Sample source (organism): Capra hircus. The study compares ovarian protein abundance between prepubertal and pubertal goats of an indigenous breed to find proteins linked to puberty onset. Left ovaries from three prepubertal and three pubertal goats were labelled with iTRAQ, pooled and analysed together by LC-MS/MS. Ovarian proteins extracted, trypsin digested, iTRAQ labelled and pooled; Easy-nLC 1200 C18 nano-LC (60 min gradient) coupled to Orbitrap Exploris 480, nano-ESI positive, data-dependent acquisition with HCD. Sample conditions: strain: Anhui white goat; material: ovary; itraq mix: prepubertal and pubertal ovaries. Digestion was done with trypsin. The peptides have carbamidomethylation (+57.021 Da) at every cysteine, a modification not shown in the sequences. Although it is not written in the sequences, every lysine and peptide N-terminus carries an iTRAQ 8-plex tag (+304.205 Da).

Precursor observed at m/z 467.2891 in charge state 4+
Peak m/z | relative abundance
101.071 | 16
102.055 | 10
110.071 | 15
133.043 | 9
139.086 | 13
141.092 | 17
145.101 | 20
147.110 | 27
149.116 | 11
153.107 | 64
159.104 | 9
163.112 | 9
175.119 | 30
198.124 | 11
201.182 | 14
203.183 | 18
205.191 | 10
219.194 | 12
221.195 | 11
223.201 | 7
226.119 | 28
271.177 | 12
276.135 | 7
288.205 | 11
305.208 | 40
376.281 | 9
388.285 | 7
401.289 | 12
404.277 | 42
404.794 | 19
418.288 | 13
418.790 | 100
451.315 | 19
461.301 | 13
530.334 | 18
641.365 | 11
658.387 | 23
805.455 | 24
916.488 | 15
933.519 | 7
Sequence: VKPQFQEILR - high, 99%
Elemental formula: C72[13C]14H144N22[15N]2O21; Error: -4.0 ppm; Intensity explained: 51%; Bonds covered: 9 of 9; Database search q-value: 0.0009; From protein: RAB11 binding and LisH domain, coiled-coil and HEAT repeat containing (RELCH, A0A8C2QZ89); Precursor neutral mass: 1865.127 Da
Identified fragments: 101.071 immonium Q, 102.055 immonium E, 175.119 y1, 198.124 internal PQ-CO, 226.119 internal PQ, 271.177 y2-NH3, 276.135 internal QF, 288.205 y2, 376.281 a1, 401.289 y3, 404.277 b1, 418.790 b2²⁺, 530.334 y4, 641.365 y5-NH3, 658.387 y5, 805.455 y6, 916.488 y7-NH3, 933.519 y7